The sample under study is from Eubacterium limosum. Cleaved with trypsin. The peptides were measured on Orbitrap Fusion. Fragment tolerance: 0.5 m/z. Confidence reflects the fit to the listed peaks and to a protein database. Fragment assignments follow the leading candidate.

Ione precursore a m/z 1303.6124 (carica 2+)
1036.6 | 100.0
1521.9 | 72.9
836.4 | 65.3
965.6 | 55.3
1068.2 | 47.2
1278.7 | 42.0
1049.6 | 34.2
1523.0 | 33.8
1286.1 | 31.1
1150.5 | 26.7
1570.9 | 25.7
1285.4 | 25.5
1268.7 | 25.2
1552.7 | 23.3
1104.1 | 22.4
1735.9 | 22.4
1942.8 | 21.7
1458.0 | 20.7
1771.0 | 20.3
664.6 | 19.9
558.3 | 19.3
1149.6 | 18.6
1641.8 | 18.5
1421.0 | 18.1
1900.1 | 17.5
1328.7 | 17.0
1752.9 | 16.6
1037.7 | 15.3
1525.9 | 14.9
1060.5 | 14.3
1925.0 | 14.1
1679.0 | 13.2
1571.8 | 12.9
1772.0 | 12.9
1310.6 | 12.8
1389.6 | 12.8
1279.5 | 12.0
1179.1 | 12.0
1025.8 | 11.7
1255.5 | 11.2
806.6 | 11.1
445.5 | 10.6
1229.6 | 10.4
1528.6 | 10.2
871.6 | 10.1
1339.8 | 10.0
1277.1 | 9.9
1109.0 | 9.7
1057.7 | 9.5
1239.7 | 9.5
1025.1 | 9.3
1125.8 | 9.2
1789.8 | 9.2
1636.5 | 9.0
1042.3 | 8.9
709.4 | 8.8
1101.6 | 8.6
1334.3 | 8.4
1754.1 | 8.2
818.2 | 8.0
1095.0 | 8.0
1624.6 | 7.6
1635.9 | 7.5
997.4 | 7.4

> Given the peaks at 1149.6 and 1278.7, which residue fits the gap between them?
Delta = 129.1; match: glutamate (E) (residue mass 129.0).

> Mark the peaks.
558.3 b5, 664.6 y6, 818.2 y15++, 836.4 y8, 871.6 b8, 965.6 y9, 1025.1 y19++, 1036.6 y10, 1037.7 y10 13C, 1057.7 a10, 1149.6 y11, 1278.7 y12, 1310.6 b12-H2O, 1328.7 b12, 1458.0 b13, 1521.9 y14, 1523.0 y14 13C, 1552.7 b14-H2O, 1570.9 b14, 1571.8 b14 13C, 1624.6 b15-NH3, 1641.8 b15, 1735.9 y16, 1752.9 b16-H2O, 1754.1 b16-H2O 13C, 1771.0 b16, 1772.0 b16 13C, 1925.0 b18-H2O, 1942.8 b18

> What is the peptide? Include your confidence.
ELIDSPSETINEEIAEGDSTTDIK (very high, 99%)

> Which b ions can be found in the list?
b5, b8, b12, b13, b14, b15, b16 and b18.

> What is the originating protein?
MurR/RpiR family transcriptional regulator (B2M23_03395, A0AAC9QS02), residues 74 to 97.

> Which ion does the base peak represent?
m/z 1036.6 is identified as y10, representing the last 10 residues (AEGDSTTDIK), charge 1+.